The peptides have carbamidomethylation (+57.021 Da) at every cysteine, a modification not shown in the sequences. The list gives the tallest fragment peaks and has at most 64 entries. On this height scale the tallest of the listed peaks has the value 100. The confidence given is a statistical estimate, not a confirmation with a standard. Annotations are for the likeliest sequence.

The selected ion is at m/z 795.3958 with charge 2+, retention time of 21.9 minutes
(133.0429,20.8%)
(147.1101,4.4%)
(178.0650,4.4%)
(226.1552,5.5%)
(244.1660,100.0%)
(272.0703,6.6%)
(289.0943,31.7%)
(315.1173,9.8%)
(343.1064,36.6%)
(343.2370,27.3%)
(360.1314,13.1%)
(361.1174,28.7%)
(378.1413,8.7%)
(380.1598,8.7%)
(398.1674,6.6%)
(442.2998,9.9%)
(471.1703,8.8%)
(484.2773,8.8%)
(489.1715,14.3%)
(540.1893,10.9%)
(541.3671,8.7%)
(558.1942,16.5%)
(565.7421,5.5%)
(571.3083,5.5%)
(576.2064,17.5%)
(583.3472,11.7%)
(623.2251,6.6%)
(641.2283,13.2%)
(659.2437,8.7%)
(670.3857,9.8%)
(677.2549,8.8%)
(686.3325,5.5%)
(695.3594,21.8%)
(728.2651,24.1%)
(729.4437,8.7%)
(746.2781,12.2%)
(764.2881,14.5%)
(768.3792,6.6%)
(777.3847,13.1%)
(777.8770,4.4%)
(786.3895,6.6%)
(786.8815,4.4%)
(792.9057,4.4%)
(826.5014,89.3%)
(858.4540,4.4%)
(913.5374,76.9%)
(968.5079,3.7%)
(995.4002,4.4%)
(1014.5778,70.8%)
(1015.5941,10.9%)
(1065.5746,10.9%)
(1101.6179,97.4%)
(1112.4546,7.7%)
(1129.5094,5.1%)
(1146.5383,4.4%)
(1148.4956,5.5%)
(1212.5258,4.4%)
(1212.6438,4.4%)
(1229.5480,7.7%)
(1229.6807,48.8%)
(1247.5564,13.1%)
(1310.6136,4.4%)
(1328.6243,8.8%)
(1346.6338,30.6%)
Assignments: {"imm. C(cam)": 133.0429, "y1": 147.1101, "y2-H2O": 226.1552, "y2": 244.1660, "internal-CQ": 289.0943, "b3-H2O": 343.1064, "y3": 343.2370, "internal-ACQ": 360.1314, "b3": 361.1174, "y4": 442.2998, "b4-H2O": 471.1703, "internal-PSTVV": 484.2773, "b4": 489.1715, "y5": 541.3671, "b5-H2O": 558.1942, "b5": 576.2064, "internal-PSTVVV": 583.3472, "b6-H2O": 659.2437, "b6": 677.2549, "y13++": 695.3594, "y7": 729.4437, "b7-H2O": 746.2781, "b7": 764.2881, "prec-H2O++": 786.3895, "prec-NH3++": 786.8815, "y8": 826.5014, "y9": 913.5374, "y10": 1014.5778, "y11": 1101.6179, "b11": 1148.4956, "y12-NH3": 1212.6438, "b12-H2O": 1229.5480, "y12": 1229.6807, "b12": 1247.5564, "b13-H2O": 1328.6243, "b13": 1346.6338}
Proposed sequence: EACQSTSPSTVVVPK 99%
Formula: C66H112N18O25S
Precursor error: +0.2 ppm
Explained intensity: 81%
Bonds covered: 12 of 14
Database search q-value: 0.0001
Measured neutral mass: 1588.777 Da
Residues whose order the peaks leave open: E1-A2, S9-T10

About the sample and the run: The sample analysed here came from Actinidia chinensis. The sample: material: extracellular vesicles from pollen; treatment: germinated pollen; medium: germination medium (10% sucrose, boric acid, calcium nitrate). The protease used was trypsin. Instrument = TripleTOF 6600.